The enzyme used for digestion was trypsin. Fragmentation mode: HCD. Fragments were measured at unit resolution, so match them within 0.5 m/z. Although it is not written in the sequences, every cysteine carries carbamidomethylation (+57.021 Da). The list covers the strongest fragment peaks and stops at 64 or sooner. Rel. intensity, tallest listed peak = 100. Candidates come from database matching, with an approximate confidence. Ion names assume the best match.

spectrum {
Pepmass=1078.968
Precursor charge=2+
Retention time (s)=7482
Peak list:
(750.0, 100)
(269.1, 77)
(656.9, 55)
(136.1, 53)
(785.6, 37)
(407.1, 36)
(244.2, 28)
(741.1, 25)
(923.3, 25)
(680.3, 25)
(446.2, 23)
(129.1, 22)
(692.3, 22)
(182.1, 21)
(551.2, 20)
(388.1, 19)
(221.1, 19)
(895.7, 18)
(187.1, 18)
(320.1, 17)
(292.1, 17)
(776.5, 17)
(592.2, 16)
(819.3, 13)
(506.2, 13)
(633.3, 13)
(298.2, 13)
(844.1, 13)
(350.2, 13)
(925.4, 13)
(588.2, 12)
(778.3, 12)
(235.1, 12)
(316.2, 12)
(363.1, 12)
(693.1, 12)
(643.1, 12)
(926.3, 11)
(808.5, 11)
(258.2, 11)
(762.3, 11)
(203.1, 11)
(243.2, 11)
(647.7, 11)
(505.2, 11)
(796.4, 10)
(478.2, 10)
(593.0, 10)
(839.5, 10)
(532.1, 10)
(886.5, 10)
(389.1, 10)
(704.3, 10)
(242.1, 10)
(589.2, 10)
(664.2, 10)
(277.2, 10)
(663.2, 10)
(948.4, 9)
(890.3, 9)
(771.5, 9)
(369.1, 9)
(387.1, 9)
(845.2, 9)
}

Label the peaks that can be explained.
immonium Y	136.1
y1	182.1
b2	203.1
b3-H2O	242.1
y2	269.1
y3-H2O	350.2
b4	388.1
b5	551.2
y5	588.2
b11 2+	656.9
b6-NH3	663.2
b6	680.3
b13 2+	750.0
b14 2+	785.6
b8	923.3

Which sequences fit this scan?
DSGQYEKDFLEADAYGVSY (99%)